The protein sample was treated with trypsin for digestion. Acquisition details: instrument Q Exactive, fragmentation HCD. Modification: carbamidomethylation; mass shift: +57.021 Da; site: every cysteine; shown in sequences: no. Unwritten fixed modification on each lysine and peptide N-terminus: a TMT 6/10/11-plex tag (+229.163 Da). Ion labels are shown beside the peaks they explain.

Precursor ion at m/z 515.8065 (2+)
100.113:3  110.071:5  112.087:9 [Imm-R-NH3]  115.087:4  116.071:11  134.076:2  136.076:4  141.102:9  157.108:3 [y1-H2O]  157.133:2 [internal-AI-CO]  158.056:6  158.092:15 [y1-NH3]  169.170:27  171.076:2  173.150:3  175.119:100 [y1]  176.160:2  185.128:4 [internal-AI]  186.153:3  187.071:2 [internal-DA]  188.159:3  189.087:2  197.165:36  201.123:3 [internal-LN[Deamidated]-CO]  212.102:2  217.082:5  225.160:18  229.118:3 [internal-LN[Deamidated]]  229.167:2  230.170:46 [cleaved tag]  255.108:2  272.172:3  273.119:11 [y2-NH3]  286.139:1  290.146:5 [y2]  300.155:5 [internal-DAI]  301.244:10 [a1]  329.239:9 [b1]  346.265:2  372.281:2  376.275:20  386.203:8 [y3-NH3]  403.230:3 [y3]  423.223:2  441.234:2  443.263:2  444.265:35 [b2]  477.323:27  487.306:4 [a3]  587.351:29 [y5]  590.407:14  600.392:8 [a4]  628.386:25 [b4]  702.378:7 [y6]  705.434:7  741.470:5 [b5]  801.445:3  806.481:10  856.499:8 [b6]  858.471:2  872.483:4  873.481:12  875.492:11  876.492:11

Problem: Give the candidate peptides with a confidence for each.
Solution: VDAILN[Deamidated]R
Match probability: 0.98

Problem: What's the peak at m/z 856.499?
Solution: The ion b6 accounts for m/z 856.499: the first 6 residues (VDAILN), charge 1+.

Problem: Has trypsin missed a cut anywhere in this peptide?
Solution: None.

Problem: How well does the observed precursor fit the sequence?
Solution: Calc. m/z 515.8084, error -3.6 ppm.

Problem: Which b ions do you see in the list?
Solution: b1, b2, b4, b5 and b6.